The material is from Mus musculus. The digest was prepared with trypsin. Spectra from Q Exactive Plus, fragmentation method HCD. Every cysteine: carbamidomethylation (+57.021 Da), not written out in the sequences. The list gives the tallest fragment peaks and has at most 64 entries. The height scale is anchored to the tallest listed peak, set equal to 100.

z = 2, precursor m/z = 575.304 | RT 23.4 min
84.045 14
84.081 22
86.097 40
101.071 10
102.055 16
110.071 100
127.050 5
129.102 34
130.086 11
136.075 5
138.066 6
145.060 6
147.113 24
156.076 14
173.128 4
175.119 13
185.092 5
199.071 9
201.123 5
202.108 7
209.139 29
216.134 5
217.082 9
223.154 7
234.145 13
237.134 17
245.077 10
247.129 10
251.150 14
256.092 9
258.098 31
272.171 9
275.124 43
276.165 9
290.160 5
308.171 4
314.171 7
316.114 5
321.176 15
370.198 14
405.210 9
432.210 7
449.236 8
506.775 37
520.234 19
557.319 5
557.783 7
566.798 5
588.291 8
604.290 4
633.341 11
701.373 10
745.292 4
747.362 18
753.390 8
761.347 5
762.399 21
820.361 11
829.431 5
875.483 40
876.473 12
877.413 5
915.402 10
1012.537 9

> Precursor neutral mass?
1148.593 Da [(m/z − 1.00728) × 2].

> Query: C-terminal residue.
Lysine, symbol K.

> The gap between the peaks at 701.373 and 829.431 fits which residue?
The gap equals 128.058 and corresponds to glutamine (Q), which has a residue mass of 128.059.

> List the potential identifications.
  HHLEALQSSK (very strong)

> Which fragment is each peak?
  147.113 y(1)
  234.145 y(2)
  321.176 y(3)
  449.236 y(4)
  762.399 y(7)
  875.483 y(8)
  1012.537 y(9)
  506.775 y(9)²⁺
  275.124 b(2)
  588.291 b(5)
  701.373 b(6)
  829.431 b(7)
  129.102 y(1)-H2O
  130.086 y(1)-NH3
  216.134 y(2)-H2O
  432.210 y(4)-NH3
  370.198 b(3)-H2O
  247.129 a(2)
  223.154 internal-HL-CO
  251.150 internal-HL
  314.171 internal-LEA
  84.045 Imm-E-H2O
  84.081 Imm-K-NH3
  86.097 Imm-L/I
  101.071 Imm-Q
  102.055 Imm-E
  110.071 Imm-H

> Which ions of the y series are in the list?
y1, y2, y3, y4, y7, y8 and y9.

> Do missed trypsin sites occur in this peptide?
The peptide contains none.

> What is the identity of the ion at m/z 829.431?
m/z 829.431 = b(7); the first 7 residues (HHLEALQ), charge 1+.